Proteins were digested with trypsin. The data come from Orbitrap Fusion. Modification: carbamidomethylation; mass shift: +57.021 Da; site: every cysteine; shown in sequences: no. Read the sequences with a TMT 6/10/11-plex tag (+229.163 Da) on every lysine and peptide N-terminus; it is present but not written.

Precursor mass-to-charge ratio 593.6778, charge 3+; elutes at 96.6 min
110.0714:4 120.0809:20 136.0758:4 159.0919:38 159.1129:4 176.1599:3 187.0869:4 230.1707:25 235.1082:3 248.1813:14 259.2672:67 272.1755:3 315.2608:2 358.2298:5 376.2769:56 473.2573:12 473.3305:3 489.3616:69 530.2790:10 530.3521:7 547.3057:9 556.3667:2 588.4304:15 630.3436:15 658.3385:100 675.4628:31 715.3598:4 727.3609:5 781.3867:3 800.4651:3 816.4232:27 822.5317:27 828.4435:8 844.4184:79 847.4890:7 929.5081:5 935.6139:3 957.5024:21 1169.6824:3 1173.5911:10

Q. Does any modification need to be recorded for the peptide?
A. Modifications to report: none.

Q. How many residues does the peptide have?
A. Its length is 11 residues.

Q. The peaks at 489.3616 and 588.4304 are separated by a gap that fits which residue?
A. The gap is 99.0688, which matches valine (V), residue mass 99.0684.

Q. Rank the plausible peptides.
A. QDGQWLFSVLK
Reliability: 0.99

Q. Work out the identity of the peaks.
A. 376.2769 = y1 +K; 489.3616 = y2 +L; 588.4304 = y3 +V; 675.4628 = y4 +S; 822.5317 = y5 +F; 935.6139 = y6 +L; 358.2298 = b1 +Q; 473.2573 = b2 +D; 530.2790 = b3 +G; 658.3385 = b4 +Q; 844.4184 = b5 +W; 957.5024 = b6 +L; 1173.5911 = b8-H2O; 630.3436 = a4; 816.4232 = a5; 929.5081 = a6; 235.1082 = internal FS; 120.0809 = immonium F; 159.0919 = immonium W; 230.1707 = intact tag

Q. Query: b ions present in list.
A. b1, b2, b3, b4, b5 and b6.